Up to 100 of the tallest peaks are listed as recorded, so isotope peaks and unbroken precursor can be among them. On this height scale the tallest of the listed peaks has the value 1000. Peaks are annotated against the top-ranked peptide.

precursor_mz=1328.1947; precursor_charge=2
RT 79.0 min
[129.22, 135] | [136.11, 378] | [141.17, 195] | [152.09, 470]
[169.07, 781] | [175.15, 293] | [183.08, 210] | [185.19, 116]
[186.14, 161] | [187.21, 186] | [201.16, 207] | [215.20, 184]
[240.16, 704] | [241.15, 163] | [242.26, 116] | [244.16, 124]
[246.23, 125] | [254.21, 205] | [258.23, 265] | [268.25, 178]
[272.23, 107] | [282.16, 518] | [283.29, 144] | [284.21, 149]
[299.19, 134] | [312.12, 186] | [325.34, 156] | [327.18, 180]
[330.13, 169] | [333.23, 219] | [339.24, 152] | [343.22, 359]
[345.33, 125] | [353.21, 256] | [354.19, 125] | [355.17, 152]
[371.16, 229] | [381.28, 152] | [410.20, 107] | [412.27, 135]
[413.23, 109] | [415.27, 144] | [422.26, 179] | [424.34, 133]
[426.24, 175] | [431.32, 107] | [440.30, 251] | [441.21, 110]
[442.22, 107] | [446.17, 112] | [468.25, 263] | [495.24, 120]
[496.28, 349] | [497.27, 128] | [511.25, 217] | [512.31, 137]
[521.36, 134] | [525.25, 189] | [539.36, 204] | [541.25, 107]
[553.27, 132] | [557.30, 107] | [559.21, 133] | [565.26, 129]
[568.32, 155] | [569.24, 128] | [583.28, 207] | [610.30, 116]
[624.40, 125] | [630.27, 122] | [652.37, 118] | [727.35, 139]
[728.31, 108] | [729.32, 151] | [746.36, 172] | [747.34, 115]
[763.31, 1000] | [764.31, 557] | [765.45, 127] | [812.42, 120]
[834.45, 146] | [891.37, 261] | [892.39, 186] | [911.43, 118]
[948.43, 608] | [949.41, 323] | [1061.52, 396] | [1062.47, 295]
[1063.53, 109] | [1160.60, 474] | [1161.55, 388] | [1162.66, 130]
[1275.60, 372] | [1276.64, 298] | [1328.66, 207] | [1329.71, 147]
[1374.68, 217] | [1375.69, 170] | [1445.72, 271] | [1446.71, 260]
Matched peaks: {"763.31": "y7", "240.16": "b3-H2O", "948.43": "y10", "764.31": "y7 iso1", "1160.60": "y12", "1061.52": "y11", "1161.55": "y12 iso1", "136.11": "Y immonium", "1275.60": "y13", "343.22": "a4", "496.28": "y4", "949.41": "y10 iso1", "1276.64": "y13 iso1", "1062.47": "y11 iso1", "175.15": "y1", "1445.72": "y15", "258.23": "b3", "468.25": "b5", "891.37": "y9", "1446.71": "y15 iso1", "353.21": "b4-H2O", "440.30": "a5", "371.16": "b4", "333.23": "y3", "511.25": "a6", "1374.68": "y14", "183.08": "b2-H2O", "201.16": "b2", "539.36": "b6", "892.39": "y9 iso1", "746.36": "y7-NH3", "1375.69": "y14 iso1", "834.45": "y8", "521.36": "b6-H2O", "497.27": "y4 iso1", "624.40": "a7", "246.23": "y2", "652.37": "b7"}
Possible identities:
* VTGLPAIADDSGLAVDVLGGAPGIYSAR	90%
Calculated mass: 2654.3915 Da | Precursor error: -6.3 ppm | Intensity explained: 53% | From protein: dITP/XTP pyrophosphatase (rdgB, Q8XCU5) | Position in protein: 60-87 | Residues whose order the peaks leave open: V1-T2, A8-L13, P22-I24

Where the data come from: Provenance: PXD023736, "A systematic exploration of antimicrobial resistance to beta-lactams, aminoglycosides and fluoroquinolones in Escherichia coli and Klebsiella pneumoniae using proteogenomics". This one is from Escherichia coli. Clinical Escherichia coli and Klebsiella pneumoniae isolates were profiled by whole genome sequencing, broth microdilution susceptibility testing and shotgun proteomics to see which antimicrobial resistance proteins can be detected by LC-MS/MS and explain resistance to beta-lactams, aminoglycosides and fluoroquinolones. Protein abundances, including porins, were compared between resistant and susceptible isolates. Overnight Mueller-Hinton II broth cultures pelleted; lysis in deoxycholate buffer with heat and sonication, reduction, alkylation, acetone precipitation, trypsin digestion; nano-LC C18 90-min gradient, Orbitrap Fusion Lumos DDA, HCD with ion trap MS/MS. The sample: material: cell pellet; medium: Mueller-Hinton II broth; time: overnight culture. Enzyme: trypsin. Instrument: Orbitrap Fusion Lumos; fragmentation: HCD. Fragment masses are of low resolution, good to about 0.5 m/z.